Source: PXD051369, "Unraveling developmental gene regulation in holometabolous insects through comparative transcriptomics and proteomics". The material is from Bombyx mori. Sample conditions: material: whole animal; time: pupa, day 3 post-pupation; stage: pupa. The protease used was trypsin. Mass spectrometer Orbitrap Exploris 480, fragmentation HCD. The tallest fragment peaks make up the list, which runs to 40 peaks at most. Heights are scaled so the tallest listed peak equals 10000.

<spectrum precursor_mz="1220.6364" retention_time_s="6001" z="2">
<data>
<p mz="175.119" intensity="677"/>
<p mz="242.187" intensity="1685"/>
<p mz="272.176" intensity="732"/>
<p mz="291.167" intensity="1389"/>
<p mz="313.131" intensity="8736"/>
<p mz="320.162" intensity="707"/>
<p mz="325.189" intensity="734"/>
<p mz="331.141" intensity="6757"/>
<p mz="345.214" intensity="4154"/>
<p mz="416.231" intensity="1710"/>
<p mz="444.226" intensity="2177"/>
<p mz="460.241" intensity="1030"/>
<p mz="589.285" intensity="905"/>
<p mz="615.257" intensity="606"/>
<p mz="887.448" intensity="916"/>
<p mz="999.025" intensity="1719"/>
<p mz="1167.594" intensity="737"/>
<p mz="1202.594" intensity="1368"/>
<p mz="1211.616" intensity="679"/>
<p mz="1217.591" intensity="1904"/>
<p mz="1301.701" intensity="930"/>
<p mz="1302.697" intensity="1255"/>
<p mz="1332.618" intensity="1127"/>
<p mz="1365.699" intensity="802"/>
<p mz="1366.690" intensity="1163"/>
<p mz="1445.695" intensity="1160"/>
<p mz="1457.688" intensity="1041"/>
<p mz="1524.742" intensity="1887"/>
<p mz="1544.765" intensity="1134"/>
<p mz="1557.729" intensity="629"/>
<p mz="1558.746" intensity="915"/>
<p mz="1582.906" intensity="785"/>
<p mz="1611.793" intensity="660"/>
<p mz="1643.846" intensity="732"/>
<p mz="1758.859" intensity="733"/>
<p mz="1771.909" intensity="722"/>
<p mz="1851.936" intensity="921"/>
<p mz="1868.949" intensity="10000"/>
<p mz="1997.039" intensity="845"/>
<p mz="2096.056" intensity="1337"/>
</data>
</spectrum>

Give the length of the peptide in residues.
23 residues long.

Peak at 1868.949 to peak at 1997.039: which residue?
Spacing 128.090 -> lysine (K), residue mass 128.095.

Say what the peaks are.
345.214 = y3 +PTK, 460.241 = y4 +D, 589.285 = y5 +E, 887.448 = y8 +NAI, 1217.591 = y11 +C(+57.02)GI, 1332.618 = y12 +D, 1445.695 = y13 +I, 1544.765 = y14 +V, 1643.846 = y15 +V, 1771.909 = y17 +GA, 1868.949 = y18 +P, 1997.039 = y19 +K, 999.025 = y19^2+, 331.141 = b3 +GSW, 444.226 = b4 +I, 2096.056 = b20, 1851.936 = y18-NH3, 313.131 = b3-H2O, 1365.699 = b13-H2O, 1366.690 = b13-NH3, 416.231 = a4, 242.187 = IK internal, 325.189 = PGAV internal

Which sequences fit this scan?
GSWIKPGAVVIDC(+57.02)GINAIEDPTK
Estimated confidence: 0.99
Other contenders: none